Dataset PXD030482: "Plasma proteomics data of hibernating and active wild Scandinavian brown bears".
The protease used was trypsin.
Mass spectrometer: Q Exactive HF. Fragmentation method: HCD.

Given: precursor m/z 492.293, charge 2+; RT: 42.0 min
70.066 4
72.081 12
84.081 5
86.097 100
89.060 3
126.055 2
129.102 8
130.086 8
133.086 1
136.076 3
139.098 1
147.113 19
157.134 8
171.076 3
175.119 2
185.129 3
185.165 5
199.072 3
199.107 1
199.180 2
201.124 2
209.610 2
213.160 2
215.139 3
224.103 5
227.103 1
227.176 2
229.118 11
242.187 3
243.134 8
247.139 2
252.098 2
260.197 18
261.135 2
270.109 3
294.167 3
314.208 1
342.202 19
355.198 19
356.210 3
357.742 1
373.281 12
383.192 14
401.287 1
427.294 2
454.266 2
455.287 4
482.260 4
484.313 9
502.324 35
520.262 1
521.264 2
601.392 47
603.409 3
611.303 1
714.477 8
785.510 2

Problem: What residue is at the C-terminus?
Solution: K, lysine.

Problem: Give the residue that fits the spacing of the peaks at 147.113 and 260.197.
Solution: Difference 113.084, in line with leucine or isoleucine (L/I) (residue mass 113.084).

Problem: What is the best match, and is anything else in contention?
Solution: [-17.0265]-QSALVELLK (0.99)

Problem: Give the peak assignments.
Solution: y_1+ +K (147.11); y_2+ +L (260.20); y_3+ +L (373.28); y_4+ +E (502.32); y_5+ +V (601.39); y_6+ +L (714.48); y_6++ (357.74); y_7+ +A (785.51); b_2+ +[-17.0265]-QS (199.07); b_3+ +A (270.11); b_4+ +L (383.19); b_5+ +V (482.26); b_6+ +E (611.30); y_1-H2O+ (129.10); y_1-NH3+ (130.09); y_2-H2O+ (242.19); y_4-H2O+ (484.31); b_3-H2O+ (252.10); a_2+ (171.08); a_4+ (355.20); a_5+ (454.27); internal-AL-CO (157.13); internal-AL (185.13); internal-LV-CO (185.17); internal-LL-CO (199.18); internal-VE-CO (201.12); internal-LV (213.16); internal-EL-CO (215.14); internal-LL (227.18); internal-VE (229.12); internal-EL (243.13); internal-LVE (342.20); internal-LVEL (455.29); imm V (72.08); imm K-NH3 (84.08); imm L/I (86.10)

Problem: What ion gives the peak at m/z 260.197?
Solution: The ion at m/z 260.197 is y_2+, corresponding to the last 2 residues (LK), charge 1+.